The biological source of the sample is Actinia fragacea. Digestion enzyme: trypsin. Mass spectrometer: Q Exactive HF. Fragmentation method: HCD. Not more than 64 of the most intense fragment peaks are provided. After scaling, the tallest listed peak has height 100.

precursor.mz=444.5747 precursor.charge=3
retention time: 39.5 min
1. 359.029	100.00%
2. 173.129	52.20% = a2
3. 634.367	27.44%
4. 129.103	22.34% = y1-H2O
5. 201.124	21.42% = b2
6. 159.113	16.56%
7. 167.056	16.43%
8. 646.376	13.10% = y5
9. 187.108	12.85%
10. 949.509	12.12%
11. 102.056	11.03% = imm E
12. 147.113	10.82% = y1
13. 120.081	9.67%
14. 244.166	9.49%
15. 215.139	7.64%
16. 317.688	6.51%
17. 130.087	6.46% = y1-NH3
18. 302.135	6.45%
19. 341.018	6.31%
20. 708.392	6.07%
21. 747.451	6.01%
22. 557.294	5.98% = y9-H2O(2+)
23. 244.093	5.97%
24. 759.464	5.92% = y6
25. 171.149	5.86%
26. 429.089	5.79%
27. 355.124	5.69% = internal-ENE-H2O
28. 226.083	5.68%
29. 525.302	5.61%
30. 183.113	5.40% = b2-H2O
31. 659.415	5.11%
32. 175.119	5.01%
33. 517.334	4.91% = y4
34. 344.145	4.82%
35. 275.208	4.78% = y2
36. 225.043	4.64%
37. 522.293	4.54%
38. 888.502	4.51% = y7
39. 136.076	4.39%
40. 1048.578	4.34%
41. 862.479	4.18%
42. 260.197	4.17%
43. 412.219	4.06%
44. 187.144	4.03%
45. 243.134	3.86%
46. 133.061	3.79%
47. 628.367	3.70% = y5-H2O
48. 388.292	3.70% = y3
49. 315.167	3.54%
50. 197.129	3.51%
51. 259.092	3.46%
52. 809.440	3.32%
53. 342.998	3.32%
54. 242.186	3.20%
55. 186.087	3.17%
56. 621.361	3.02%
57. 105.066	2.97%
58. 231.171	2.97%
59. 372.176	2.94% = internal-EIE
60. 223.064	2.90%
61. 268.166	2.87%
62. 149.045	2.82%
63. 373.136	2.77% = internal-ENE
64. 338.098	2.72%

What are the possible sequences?
SLENEIEELKK [confident]

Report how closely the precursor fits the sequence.
m/z (calc) = 444.5733; error = +3.2 ppm.